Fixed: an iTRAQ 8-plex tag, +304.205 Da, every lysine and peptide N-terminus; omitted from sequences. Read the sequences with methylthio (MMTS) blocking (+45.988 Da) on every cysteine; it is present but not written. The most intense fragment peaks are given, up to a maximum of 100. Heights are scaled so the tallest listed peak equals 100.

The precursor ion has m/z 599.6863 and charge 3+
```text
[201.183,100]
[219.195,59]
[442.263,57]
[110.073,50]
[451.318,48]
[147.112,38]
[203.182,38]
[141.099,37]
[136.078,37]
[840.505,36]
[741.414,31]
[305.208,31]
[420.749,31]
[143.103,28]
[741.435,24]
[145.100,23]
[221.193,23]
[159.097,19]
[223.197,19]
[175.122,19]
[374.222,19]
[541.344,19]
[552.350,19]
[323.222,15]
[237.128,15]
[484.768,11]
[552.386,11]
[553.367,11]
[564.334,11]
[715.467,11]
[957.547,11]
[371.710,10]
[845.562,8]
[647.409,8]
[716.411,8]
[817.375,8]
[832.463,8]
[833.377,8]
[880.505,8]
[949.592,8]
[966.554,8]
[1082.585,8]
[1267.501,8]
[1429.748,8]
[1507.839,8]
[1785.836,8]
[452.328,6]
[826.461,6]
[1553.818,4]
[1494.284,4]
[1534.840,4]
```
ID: HVAEVLEYTK
Estimated confidence: high, 95%
PTMs: only the fixed ones
Elemental formula: C68[13C]14H133N19[15N]2O23
Theoretical neutral mass: 1796.0294 Da
Precursor error: +4.3 ppm
Matched intensity: 28%
Source protein: Eukaryotic translation initiation factor 2 subunit 1 (EIF2S1, P05198)
Location: 114-123
Species: Homo sapiens
Order not shown by the fragments: A3-E4, L6-T9
What each peak is: 442.263 [b_1], 110.073 [H immonium], 451.318 [y_1], 136.078 [Y immonium], 741.414 [b_4], 420.749 [b_5 2+], 541.344 [b_2], 957.547 [y_5], 826.461 [y_4-H2O]

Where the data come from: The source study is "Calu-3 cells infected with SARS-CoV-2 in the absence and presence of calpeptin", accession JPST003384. The sample originates from Homo sapiens. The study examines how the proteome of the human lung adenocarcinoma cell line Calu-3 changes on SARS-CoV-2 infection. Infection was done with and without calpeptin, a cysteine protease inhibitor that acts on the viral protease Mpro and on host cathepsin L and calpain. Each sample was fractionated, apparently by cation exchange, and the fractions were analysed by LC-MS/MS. The sample: strain: Calu-3; material: cells. The protease used was trypsin. The instrument in this experiment was TripleTOF 5600.